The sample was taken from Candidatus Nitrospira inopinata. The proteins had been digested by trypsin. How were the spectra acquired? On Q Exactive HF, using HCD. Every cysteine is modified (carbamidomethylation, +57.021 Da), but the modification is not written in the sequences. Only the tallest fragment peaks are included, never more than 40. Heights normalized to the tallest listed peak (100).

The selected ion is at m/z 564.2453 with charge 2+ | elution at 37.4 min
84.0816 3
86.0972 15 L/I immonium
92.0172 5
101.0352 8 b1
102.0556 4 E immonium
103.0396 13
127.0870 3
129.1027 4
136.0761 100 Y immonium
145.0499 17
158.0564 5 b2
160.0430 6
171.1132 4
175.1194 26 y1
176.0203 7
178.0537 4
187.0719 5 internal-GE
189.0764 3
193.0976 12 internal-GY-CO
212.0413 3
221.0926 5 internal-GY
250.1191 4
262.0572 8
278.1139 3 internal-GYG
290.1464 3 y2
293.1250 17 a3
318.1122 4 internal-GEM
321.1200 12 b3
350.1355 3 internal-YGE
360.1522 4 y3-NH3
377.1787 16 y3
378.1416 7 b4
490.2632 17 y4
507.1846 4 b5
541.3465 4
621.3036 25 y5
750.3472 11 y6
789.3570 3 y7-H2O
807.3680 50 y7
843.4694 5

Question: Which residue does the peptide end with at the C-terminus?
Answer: It is arginine (R).

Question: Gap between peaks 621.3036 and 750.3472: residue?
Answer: The gap equals 129.0436 and corresponds to glutamate (E), which has a residue mass of 129.0426.

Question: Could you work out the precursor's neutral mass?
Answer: Take the m/z, subtract 1.00728, multiply what remains by 2, and you get 1126.476 Da.

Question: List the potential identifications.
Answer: [Carbamyl]-GGYGEMLSDR [90%]

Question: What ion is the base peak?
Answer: That's Y immonium at m/z 136.0761, in other words the immonium ion of tyrosine.

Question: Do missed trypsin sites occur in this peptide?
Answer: Zero missed sites.

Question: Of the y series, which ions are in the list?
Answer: y1, y2, y3, y4, y5, y6 and y7.

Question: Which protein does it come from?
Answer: Outer membrane protein beta-barrel domain-containing protein (NITINOP_0731, A0A0S4KRA7), residues 57 to 66.